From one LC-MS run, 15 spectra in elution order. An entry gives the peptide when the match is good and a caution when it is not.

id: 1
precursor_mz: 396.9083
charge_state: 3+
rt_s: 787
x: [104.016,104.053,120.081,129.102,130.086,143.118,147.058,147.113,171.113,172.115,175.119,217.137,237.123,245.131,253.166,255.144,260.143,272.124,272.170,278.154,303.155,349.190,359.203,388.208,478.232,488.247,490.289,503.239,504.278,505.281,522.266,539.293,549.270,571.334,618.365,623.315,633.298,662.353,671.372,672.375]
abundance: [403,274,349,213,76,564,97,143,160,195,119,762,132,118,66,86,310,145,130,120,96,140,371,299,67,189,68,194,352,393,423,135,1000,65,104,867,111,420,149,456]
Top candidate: LRPFGKTELK (0.90)
Protein: Ribosomal RNA large subunit methyltransferase H (rlmH, B2URH6)
Taxon: Akkermansia muciniphila
Fragment ions: 120.08 immonium F | 129.10 y1-H2O | 130.09 y1-NH3 | 147.11 y1 | 175.12 b3-H2O^2 | 253.17 b2-NH3 | 490.29 y4 | 571.33 b5

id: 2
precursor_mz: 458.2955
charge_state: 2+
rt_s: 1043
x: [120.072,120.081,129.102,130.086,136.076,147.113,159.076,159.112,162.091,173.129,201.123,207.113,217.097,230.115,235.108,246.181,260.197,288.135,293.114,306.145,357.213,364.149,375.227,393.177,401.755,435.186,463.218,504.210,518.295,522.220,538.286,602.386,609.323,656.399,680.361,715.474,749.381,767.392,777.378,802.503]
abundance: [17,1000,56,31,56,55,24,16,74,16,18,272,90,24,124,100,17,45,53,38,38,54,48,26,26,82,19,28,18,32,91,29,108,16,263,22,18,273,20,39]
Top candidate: ISIVKDLK (0.90)
Protein: Formate acetyltransferase (Amuc_1543, B2ULH7)
Taxon: Akkermansia muciniphila
Fragment ions: 129.10 y1-H2O | 130.09 y1-NH3 | 147.11 y1 | 173.13 a2 | 201.12 b2 | 260.20 y2 | 357.21 y3-H2O | 375.23 y3 | 401.76 y7^2 | 602.39 y5 | 656.40 b6 | 715.47 y6 | 802.50 y7
Probable second peptide in the scan: FSAAYEVK, 2+, precursor 457.73. Ions: 235.11 b2 | 246.18 y2 | 306.15 b3 | 538.29 y4 | 609.32 y5 | 680.36 y6 | 767.39 y7

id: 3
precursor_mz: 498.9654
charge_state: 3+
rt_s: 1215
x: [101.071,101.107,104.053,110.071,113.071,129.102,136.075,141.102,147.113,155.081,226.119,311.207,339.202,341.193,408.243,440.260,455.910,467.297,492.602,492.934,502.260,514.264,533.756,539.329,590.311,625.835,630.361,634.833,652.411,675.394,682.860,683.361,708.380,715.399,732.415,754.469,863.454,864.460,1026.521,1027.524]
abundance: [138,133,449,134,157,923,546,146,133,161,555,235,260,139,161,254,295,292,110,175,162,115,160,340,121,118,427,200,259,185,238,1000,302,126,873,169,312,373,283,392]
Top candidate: DKNKPFLLVVGHK (0.90)
Protein: Sulfatase (Amuc_1074, B2UR15)
Taxon: Akkermansia muciniphila
Fragment ions: 101.11 immonium K | 110.07 immonium H | 129.10 y1-H2O | 147.11 y1 | 226.12 b2-H2O | 341.19 y3 | 440.26 y4 | 539.33 y5 | 652.41 y6
Probable second peptide in the scan: KPGAIYMGGFRAPK, 3+, precursor 498.28. Ions: 467.30 b5 | 630.36 b6 | 675.39 y6 | 732.42 y7 | 863.45 y8 | 1026.52 y9

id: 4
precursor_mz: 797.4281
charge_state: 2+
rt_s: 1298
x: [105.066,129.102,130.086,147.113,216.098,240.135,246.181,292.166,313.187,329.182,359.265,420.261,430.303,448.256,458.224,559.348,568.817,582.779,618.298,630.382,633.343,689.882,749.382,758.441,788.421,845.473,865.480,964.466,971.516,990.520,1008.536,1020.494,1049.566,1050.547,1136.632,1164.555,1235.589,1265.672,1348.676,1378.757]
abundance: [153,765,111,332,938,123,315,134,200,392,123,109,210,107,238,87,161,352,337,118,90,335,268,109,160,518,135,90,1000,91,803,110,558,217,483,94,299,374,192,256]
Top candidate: SQLEKYSQAEALVK (0.99)
Protein: Uncharacterized protein (Amuc_1717, B2UMH9)
Taxon: Akkermansia muciniphila
Fragment ions: 129.10 y1-H2O | 130.09 y1-NH3 | 147.11 y1 | 216.10 b2 | 246.18 y2 | 292.17 internal-KY | 329.18 b3 | 359.27 y3 | 430.30 y4 | 458.22 b4 | 559.35 y5 | 568.82 y10^2 | 582.78 b10^2 | 618.30 b11^2 | 630.38 y6 | 633.34 y11^2 | 689.88 y12^2 | 749.38 b6 | 758.44 y7 | 788.42 precursor-H2O^2 | 845.47 y8 | 964.47 b8 | 990.52 y9-H2O | 1008.54 y9 | 1136.63 y10 | 1164.56 b10 | 1235.59 b11 | 1265.67 y11 | 1348.68 b12 | 1378.76 y12

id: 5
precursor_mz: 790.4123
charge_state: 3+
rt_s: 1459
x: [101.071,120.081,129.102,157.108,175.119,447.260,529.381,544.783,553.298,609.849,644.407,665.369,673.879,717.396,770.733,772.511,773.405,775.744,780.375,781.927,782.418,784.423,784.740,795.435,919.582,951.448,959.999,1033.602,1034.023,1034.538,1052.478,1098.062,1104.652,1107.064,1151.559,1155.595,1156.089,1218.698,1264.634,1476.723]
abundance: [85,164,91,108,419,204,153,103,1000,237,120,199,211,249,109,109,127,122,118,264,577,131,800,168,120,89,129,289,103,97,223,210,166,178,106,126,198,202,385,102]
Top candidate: RFAAYKRPDLVTGNPTMFER (0.90)
Protein: Alpha-glucan phosphorylase (Amuc_0235, B2UMC9)
Taxon: Akkermansia muciniphila
Fragment ions: 120.08 immonium F | 157.11 y1-H2O | 175.12 y1 | 447.26 b7^2 | 544.78 b9-NH3^2 | 553.30 b9^2 | 609.85 b10^2 | 780.38 y6 | 784.74 precursor-NH3^3 | 795.44 b14^2 | 951.45 y8 | 960.00 b17^2 | 1052.48 y9 | 1098.06 b19^2 | 1107.06 y19^2 | 1151.56 y10 | 1218.70 b10 | 1264.63 y11 | 1476.72 y13

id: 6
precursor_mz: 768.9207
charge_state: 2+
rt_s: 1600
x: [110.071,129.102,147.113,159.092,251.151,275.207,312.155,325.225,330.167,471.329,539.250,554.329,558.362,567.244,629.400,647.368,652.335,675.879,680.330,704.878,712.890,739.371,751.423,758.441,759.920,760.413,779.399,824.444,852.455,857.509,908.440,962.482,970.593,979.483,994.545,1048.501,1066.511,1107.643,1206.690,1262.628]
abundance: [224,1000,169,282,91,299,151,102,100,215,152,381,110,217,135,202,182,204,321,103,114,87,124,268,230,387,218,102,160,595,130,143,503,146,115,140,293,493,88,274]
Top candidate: WGWHLVEASPVKK (0.85); else WGWHIVEASPVKK (0.10)
Protein: PpiC-type peptidyl-prolyl cis-trans isomerase (Amuc_0167, B2ULW7)
Taxon: Akkermansia muciniphila
Fragment ions, taking the likeliest candidate: 110.07 immonium H | 129.10 y1-H2O | 147.11 y1 | 159.09 immonium W | 251.15 internal-HL | 275.21 y2 | 325.23 internal-PVK | 471.33 y4 | 539.25 a4 | 554.33 y10^2 | 558.36 y5 | 567.24 b4 | 629.40 y6 | 647.37 y11^2 | 652.34 a5 | 675.88 y12^2 | 680.33 b5 | 758.44 y7 | 759.92 precursor-H2O^2 | 760.41 precursor-NH3^2 | 779.40 b6 | 857.51 y8 | 908.44 b7 | 970.59 y9 | 979.48 b8 | 1048.50 b9-H2O | 1066.51 b9 | 1107.64 y10 | 1262.63 b11

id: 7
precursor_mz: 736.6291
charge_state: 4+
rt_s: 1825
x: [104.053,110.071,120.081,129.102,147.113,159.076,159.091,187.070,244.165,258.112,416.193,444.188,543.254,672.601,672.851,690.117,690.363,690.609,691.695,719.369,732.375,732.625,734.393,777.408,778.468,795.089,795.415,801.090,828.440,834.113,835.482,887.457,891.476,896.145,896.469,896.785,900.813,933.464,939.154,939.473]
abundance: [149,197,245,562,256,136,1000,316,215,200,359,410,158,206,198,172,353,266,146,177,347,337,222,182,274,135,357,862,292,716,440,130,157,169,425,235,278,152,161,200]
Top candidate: ADAWVAEKGSRPMVFFANMGPLRQHK (0.90)
Protein: Methylmalonyl-CoA mutase (Amuc_1984, B2UNS9)
Taxon: Akkermansia muciniphila
Fragment ions: 104.05 immonium M | 110.07 immonium H | 120.08 immonium F | 129.10 y1-H2O | 147.11 y1 | 159.08 a2 | 159.09 immonium W | 187.07 b2 | 258.11 b3 | 416.19 a4 | 444.19 b4 | 543.25 b5 | 690.12 y24^4 | 690.36 y24^4 M+1 | 690.61 y24^4 M+2 | 691.70 y18^3 | 732.38 precursor-NH3^4 | 732.63 precursor-NH3^4 M+1 | 734.39 y19^3 | 777.41 y20^3 | 778.47 y6 | 801.09 y21^3 | 834.11 y22^3 | 835.48 y7 | 887.46 b24^3 | 896.15 y23^3

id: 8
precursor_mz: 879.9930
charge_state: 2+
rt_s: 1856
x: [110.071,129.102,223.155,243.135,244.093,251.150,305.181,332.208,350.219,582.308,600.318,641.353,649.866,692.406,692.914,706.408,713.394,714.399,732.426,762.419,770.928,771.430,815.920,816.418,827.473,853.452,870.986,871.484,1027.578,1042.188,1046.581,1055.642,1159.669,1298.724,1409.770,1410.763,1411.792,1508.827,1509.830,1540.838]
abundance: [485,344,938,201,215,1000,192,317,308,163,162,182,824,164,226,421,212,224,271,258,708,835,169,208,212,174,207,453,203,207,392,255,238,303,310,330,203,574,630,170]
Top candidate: HIVSYLSQVGKELTGK (0.90)
Protein: GreA/GreB family elongation factor (Amuc_0531, B2UNZ9)
Taxon: Akkermansia muciniphila
Fragment ions: 110.07 immonium H | 129.10 y1-H2O | 223.16 a2 | 243.14 internal-EL | 251.15 b2 | 305.18 y3 | 332.21 b3-H2O | 350.22 b3 | 582.31 b5-H2O | 600.32 b5 | 713.39 b6 | 732.43 y7 | 870.99 precursor-H2O^2 | 871.48 precursor-NH3^2 | 1046.58 y10 | 1159.67 y11 | 1409.77 y13 | 1410.76 y13 M+1 | 1508.83 y14 | 1509.83 y14 M+1

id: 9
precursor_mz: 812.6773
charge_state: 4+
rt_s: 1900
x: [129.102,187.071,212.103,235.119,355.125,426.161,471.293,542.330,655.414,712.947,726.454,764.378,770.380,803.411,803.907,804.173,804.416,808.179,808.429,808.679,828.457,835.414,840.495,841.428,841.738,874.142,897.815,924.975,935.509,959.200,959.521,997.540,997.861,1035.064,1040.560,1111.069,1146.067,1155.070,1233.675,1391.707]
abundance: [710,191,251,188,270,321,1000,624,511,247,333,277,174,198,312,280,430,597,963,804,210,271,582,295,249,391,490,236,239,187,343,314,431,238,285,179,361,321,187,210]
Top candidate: EGADAIAHGATGKGNDQVRFELAVNALAPNIK (0.90)
Protein: Argininosuccinate synthase (argG, B2UP27)
Taxon: Akkermansia muciniphila
Fragment ions: 129.10 y1-H2O | 187.07 b2 | 212.10 internal-PN | 355.13 b4-H2O | 426.16 b5-H2O | 471.29 y4 | 542.33 y5 | 655.41 y6 | 726.45 y7 | 770.38 b23^3 | 803.41 b24^3 | 808.18 precursor-H2O^4 | 808.43 precursor-NH3^4 | 808.68 precursor-NH3^4 M+1 | 828.46 y24^3 | 840.50 y8 | 841.43 b25^3 | 874.14 y25^3 | 897.82 y26^3 | 935.51 y27^3 | 959.20 y28^3 | 997.54 y29^3 | 1035.06 y19^2 | 1146.07 b23-H2O^2 | 1155.07 b23^2 | 1233.68 y24-NH3^2

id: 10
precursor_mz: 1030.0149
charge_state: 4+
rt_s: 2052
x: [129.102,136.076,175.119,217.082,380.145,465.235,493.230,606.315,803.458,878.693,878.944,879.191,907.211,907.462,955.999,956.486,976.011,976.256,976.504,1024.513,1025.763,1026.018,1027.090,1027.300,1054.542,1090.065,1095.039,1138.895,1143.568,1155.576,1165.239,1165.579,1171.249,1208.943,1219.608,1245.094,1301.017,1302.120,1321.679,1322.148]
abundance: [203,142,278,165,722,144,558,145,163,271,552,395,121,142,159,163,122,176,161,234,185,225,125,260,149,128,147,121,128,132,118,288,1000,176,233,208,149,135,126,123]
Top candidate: SEYILPHVDGYLKLGQDYDCSDIHLAVNSRPTWRR (0.90)
Protein: Twitching motility protein (Amuc_0165, B2ULW5)
Taxon: Akkermansia muciniphila
Fragment ions: 136.08 immonium Y | 175.12 y1 | 217.08 b2 | 380.15 b3 | 465.24 a4 | 493.23 b4 | 606.32 b5 | 803.46 y13^2 | 956.00 y16^2 | 956.49 b17-NH3^2 | 1025.76 precursor-NH3^4 | 1026.02 precursor-NH3^4 M+1 | 1095.04 y18^2 | 1138.90 y29^3 | 1171.25 y30^3 | 1208.94 y31^3 | 1245.09 y21^2

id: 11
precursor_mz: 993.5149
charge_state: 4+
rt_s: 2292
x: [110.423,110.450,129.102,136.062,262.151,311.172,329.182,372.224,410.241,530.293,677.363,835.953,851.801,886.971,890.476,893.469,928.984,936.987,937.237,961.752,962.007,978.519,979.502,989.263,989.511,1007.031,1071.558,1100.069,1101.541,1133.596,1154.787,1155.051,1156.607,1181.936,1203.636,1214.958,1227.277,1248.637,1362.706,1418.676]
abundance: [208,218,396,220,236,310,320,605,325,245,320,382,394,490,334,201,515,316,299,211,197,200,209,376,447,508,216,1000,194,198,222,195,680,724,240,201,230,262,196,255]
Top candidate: GAVTVSTNMAGRGTDIKLGEGVADLGGLFVLGTERHESR (0.90)
Protein: Protein translocase subunit SecA (secA, B2UPV6)
Taxon: Akkermansia muciniphila
Fragment ions: 262.15 y2 | 311.17 b4-H2O | 329.18 b4 | 410.24 b5-H2O | 835.95 y15^2 | 851.80 y24^3 | 886.97 b18^2 | 893.47 y16^2 | 928.98 y17^2 | 978.52 y18^2 | 989.26 precursor-NH3^4 | 989.51 precursor-NH3^4 M+1 | 1007.03 y19^2 | 1071.56 y20^2 | 1100.07 y21^2 | 1156.61 y22^2 | 1181.94 y34^3 | 1214.96 y35^3 | 1248.64 y36^3 | 1418.68 b15

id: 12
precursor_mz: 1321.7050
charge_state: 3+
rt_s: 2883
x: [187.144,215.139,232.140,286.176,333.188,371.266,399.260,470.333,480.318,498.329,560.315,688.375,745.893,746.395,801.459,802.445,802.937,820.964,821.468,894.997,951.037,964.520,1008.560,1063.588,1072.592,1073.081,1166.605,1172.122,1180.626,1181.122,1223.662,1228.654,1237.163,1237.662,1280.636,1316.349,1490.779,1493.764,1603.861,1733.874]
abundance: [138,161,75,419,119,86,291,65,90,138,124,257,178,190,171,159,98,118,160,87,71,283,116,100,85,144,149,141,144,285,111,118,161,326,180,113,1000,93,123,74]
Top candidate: TLALVGKNSKGELTLDFINESELPLNCVYIQNLTGR (0.99)
Protein: Uncharacterized protein (Amuc_0174, B2ULX4)
Taxon: Akkermansia muciniphila
Fragment ions: 187.14 a2 | 215.14 b2 | 232.14 y2 | 286.18 b3 | 333.19 y3 | 371.27 a4 | 399.26 b4 | 470.33 a5 | 480.32 b5-H2O | 498.33 b5 | 560.32 y5 | 688.38 y6 | 745.89 y13^2 | 746.40 y13^2 M+1 | 801.46 y7 | 820.96 b16^2 | 821.47 b16^2 M+1 | 951.04 b18^2 | 964.52 y8 | 1063.59 y9 | 1072.59 b20^2 | 1166.61 y10 | 1180.63 b22^2 | 1181.12 b22^2 M+1 | 1228.65 b23-NH3^2 | 1237.16 b23^2 | 1237.66 b23^2 M+1 | 1280.64 y11 | 1490.78 y13 | 1603.86 y14

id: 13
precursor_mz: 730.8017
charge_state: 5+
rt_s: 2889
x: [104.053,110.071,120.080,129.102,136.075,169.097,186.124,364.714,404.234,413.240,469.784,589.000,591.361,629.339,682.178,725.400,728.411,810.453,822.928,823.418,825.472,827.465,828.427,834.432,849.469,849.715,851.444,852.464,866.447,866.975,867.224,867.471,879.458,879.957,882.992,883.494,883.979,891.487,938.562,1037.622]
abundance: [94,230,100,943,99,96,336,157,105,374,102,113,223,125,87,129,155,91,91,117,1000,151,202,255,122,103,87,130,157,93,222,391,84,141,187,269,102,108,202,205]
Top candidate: GKADYAFLLHDLYHLKPDGIMTIVLPHGVLFR (0.90)
Protein: site-specific DNA-methyltransferase (adenine-specific) (Amuc_1915, B2UNL2)
Taxon: Akkermansia muciniphila
Fragment ions: 104.05 immonium M | 110.07 immonium H | 120.08 b3-H2O^2 | 136.08 immonium Y | 169.10 b2-NH3 | 186.12 b2 | 364.71 y6^2 | 413.24 y7^2 | 469.78 y8^2 | 589.00 y16^3 | 591.36 y5 | 629.34 b16^3 | 728.41 y6 | 822.93 b14^2 | 825.47 y7 | 866.45 b8 | 879.46 b15^2 | 879.96 b15^2 M+1 | 882.99 y16^2 | 883.49 y16^2 M+1 | 938.56 y8 | 1037.62 y9

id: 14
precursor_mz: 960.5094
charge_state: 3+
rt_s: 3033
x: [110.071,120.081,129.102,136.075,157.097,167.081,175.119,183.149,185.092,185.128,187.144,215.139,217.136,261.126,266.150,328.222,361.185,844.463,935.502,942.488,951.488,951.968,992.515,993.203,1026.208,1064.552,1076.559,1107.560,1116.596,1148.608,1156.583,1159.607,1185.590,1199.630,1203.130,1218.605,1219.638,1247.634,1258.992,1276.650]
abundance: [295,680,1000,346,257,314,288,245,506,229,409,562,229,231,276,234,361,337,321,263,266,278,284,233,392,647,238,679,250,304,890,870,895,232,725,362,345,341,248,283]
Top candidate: TLLM(ox)SPAMVAAAALTGKVSDAREVFSLN (0.60)
Fragment ions: 120.08 immonium F | 187.14 a2 | 215.14 b2 | 328.22 b3 | 935.50 y8 | 942.49 b9-H2O | 1159.61 y23^2 | 1203.13 y24^2 | 1218.61 y11-H2O | 1276.65 y25^2

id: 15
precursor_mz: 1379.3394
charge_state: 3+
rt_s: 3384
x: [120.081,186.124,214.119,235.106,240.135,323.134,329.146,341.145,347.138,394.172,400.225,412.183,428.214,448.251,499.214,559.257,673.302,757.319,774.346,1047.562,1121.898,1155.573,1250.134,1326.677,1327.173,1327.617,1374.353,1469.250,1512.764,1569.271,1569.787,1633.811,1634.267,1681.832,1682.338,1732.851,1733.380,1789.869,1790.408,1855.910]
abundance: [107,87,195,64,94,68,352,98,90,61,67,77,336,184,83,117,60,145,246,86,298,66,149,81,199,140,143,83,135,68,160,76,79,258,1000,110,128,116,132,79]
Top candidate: NVDVMNTPGANSNAVAEEVMAMILAYYRHIVQADATTR (0.60)
Fragment ions: 186.12 a2 | 214.12 b2 | 329.15 b3 | 347.14 internal-MNT | 428.21 b4 | 448.25 y4 | 559.26 b5 | 673.30 b6 | 757.32 b7-NH3 | 774.35 b7 | 1326.68 y23^2 | 1327.17 y23^2 M+1 | 1569.27 y28^2 | 1681.83 y31^2 | 1682.34 y31^2 M+1

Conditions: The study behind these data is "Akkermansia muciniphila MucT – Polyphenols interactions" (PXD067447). Taxonomy: Akkermansia muciniphila ATCC BAA-835. Cell pellets lysed by sonication in Tris buffer, proteins reduced, alkylated and trypsin digested; peptides analysed by nanoLC-MS/MS on an nLC1000 with an Orbitrap Exploris 480. Conditions of this sample: strain: MucT (ATCC BAA-835); material: cells; medium: basal medium; treatment: vehicle control; time: 21 h. Protease: trypsin. Spectra were recorded on Orbitrap Exploris 480 using HCD fragmentation.